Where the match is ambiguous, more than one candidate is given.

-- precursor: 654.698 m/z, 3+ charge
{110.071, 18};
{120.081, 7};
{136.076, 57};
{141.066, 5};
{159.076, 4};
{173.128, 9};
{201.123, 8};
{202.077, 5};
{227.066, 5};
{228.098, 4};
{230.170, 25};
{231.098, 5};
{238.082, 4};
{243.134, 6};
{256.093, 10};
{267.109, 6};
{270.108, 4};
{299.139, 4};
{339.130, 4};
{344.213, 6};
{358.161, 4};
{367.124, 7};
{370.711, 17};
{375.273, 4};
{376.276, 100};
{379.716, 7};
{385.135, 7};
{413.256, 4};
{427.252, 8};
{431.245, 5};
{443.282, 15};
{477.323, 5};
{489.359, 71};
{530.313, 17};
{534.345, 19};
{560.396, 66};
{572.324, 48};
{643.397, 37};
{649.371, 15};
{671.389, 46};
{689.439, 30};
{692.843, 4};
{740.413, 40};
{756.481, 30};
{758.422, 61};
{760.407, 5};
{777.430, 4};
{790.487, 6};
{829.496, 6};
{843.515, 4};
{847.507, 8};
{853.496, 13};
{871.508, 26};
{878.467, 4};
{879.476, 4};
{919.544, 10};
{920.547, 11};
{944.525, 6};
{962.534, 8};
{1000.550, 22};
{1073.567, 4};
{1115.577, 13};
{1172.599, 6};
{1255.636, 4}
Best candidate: [TMT6plex]-NVEVSLEDGTEALK[TMT6plex] [low]; or [TMT6plex]-NVEVSIEDGTEALK[TMT6plex] [low]
I/L variants: identical fragment masses.
Precursor neutral mass: 1961.072 Da
Matched peaks (best match):
{110.071, 18} = n/a;
{120.081, 7} = n/a;
{136.076, 57} = n/a;
{141.066, 5} = int(GT-H2O);
{159.076, 4} = int(GT);
{173.128, 9} = int(SL-CO);
{201.123, 8} = int(SL);
{202.077, 5} = n/a;
{227.066, 5} = n/a;
{228.098, 4} = n/a;
{230.170, 25} = cleaved tag;
{231.098, 5} = int(TE);
{238.082, 4} = n/a;
{243.134, 6} = int(LE);
{256.093, 10} = n/a;
{267.109, 6} = n/a;
{270.108, 4} = n/a;
{299.139, 4} = n/a;
{339.130, 4} = n/a;
{344.213, 6} = b1;
{358.161, 4} = int(LED);
{367.124, 7} = n/a;
{370.711, 17} = n/a;
{375.273, 4} = n/a;
{376.276, 100} = y1;
{379.716, 7} = n/a;
{385.135, 7} = n/a;
{413.256, 4} = n/a;
{427.252, 8} = n/a;
{431.245, 5} = n/a;
{443.282, 15} = b2;
{477.323, 5} = n/a;
{489.359, 71} = y2;
{530.313, 17} = n/a;
{534.345, 19} = n/a;
{560.396, 66} = y3;
{572.324, 48} = b3;
{643.397, 37} = n/a;
{649.371, 15} = n/a;
{671.389, 46} = b4;
{689.439, 30} = y4;
{692.843, 4} = n/a;
{740.413, 40} = b5-H2O;
{756.481, 30} = n/a;
{758.422, 61} = b5;
{760.407, 5} = y12++;
{777.430, 4} = n/a;
{790.487, 6} = y5;
{829.496, 6} = y6-H2O;
{843.515, 4} = a6;
{847.507, 8} = y6;
{853.496, 13} = b6-H2O;
{871.508, 26} = b6;
{878.467, 4} = n/a;
{879.476, 4} = n/a;
{919.544, 10} = n/a;
{920.547, 11} = n/a;
{944.525, 6} = y7-H2O;
{962.534, 8} = y7;
{1000.550, 22} = b7;
{1073.567, 4} = y8-H2O;
{1115.577, 13} = b8;
{1172.599, 6} = b9;
{1255.636, 4} = b10-H2O
Likely also present: [TMT6plex]-SNVLIYYTQDGTK[TMT6plex] (3+, m/z 654.03): 431.245: b2, 477.323: y2, 530.313: b3, 534.345: y3, 643.397: b4, 649.371: y4, 756.481: b5, 777.430: y5, 919.544: b6

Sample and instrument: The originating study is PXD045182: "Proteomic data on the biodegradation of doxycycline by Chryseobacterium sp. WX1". The sample was sourced from Chryseobacterium sp. P567. Digestion: trypsin. Run on Orbitrap Exploris 480, fragmented with HCD.